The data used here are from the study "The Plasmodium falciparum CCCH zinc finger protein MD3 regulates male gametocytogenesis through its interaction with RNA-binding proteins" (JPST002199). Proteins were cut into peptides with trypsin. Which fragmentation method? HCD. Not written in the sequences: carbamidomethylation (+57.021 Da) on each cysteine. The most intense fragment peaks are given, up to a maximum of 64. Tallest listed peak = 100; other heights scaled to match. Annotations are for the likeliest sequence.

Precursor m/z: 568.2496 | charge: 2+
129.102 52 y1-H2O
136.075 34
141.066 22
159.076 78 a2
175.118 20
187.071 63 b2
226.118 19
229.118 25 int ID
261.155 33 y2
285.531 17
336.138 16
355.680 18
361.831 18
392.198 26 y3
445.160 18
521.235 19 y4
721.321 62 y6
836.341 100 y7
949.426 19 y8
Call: DAIDAEEMNK, 0.99
Modifications: none; Calculated monoisotopic mass: 1134.4863 Da; Precursor mass error: -1.5 ppm; Matched intensity: 72%; Bond coverage: 6 of 9; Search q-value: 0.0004; Precursor neutral mass: 1134.485 Da; Order not fixed by the main ion series: D1-A2, A5-E6, N9-K10